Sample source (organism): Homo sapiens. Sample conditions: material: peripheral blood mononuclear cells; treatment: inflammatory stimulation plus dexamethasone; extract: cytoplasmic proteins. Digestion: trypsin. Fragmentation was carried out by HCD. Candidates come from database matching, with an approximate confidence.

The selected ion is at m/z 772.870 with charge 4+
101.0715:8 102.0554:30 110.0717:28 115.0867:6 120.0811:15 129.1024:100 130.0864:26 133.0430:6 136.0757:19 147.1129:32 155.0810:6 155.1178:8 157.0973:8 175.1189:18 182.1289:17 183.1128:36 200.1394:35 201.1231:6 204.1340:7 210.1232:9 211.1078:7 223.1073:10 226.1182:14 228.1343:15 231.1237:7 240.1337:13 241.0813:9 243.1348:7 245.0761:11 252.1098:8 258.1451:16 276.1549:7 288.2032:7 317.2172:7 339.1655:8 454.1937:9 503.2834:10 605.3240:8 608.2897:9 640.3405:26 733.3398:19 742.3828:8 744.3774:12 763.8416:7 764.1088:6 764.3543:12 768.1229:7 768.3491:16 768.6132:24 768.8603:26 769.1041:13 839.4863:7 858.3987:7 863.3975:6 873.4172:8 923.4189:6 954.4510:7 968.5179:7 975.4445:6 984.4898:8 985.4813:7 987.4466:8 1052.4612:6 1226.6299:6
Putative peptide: QVEDEKNSFREQLEEEEEAKHNLEK isolated at M+1 [90%]
Modifications: none; Formula: C129H203N37O51; Intensity explained: 49%; Bond coverage: 6 of 24; Protein match: Myosin-9 (MYH9, P35579); Residues: 1333-1357; Species: Homo sapiens; Precursor neutral mass: 3087.451 Da (M+1 peak); Order not shown by the fragments: Q1-V2, E3-E17, E18-K20, N22-L23
Peak assignments:
  147.1129 y1
  276.1549 y2
  503.2834 y4
  640.3405 y5
  968.5179 y8
  228.1343 b2
  129.1024 y1-H2O
  130.0864 y1-NH3
  258.1451 y2-H2O
  210.1232 b2-H2O
  211.1078 b2-NH3
  339.1655 b3-H2O
  454.1937 b4-H2O
  608.2897 b10-H2O^2
  858.3987 b14-NH3^2
  987.4466 b16-NH3^2
  101.0715 a1
  200.1394 a2
  768.1229 precursor-H2O^4
  102.0554 imm. E
  110.0717 imm. H
  120.0811 imm. F